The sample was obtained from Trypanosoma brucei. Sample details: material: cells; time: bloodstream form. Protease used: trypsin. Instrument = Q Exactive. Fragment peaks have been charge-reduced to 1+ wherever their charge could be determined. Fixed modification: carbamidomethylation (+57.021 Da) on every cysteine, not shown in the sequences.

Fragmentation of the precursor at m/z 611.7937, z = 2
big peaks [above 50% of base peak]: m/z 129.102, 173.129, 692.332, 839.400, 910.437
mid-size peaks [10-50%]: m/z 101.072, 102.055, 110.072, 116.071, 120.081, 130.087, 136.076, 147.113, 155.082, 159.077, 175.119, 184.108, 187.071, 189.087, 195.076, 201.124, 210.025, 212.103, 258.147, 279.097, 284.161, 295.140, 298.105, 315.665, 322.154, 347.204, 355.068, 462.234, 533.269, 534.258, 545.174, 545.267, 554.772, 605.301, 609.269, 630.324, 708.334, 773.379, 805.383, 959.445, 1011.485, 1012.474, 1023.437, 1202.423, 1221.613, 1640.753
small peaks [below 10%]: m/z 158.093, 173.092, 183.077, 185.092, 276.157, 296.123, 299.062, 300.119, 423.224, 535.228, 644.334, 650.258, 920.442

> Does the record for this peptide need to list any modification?
Nope.

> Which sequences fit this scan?
NPTAFSNTAGSR (99%)

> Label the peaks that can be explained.
910.437 y9
839.400 y8
692.332 y7
120.081 Imm-F
175.119 y1
1011.485 y10
212.103 b2
195.076 b2-NH3
605.301 y6
295.140 b3-H2O
184.108 a2
554.772 y11++
296.123 b3-NH3
158.093 y1-NH3

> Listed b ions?
b2.